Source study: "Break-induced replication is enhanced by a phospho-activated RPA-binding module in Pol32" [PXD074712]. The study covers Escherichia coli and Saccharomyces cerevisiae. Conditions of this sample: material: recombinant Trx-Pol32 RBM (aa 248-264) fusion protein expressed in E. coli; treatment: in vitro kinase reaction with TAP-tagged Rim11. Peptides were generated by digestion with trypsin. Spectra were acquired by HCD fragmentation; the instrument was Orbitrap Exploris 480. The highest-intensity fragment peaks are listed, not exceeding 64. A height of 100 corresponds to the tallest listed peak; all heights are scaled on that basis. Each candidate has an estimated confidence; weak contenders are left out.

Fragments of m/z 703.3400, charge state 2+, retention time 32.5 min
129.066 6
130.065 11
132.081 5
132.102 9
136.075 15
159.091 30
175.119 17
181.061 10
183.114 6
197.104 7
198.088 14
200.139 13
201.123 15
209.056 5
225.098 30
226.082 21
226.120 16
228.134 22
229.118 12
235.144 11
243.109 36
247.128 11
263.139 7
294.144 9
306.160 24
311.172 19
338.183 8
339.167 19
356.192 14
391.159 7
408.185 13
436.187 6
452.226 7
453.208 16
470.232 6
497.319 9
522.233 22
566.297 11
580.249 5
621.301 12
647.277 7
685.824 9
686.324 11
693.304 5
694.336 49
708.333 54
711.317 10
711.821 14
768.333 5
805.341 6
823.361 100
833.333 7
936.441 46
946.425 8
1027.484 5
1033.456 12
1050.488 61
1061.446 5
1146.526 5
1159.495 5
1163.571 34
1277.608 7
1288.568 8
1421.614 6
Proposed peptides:
1) QNLNIDSVSEMR - 99%
Modified residues: none; Monoisotopic mass: 1404.6667 Da; Error: -0.9 ppm; Intensity explained: 66%; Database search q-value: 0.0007; Protein: NADH-quinone oxidoreductase subunit K (nuoK, P0AFE6); Protein positions: 88-99; Organism: Escherichia coli; Measured neutral mass: 1404.665 Da; Order taken from the database: S9-E10
Identified fragments: y(1)+ 175.12, y(2)+ 306.16, y(4)+ 522.23, y(5)+ 621.30, y(6)+ 708.33, y(7)+ 823.36, y(8)+ 936.44, y(9)+ 1050.49, y(10)+ 1163.57, y(11)+ 1277.61, b(2)+ 243.11, b(3)+ 356.19, b(4)+ 470.23, y(9)-NH3+ 1033.46, b(2)-H2O+ 225.10, b(2)-NH3+ 226.08, b(3)-H2O+ 338.18, b(3)-NH3+ 339.17, b(4)-H2O+ 452.23, b(4)-NH3+ 453.21, b(5)-NH3+ 566.30, prec-H2O++ 694.34, int NL-CO 200.14, int ID-CO 201.12, int NL 228.13, int ID 229.12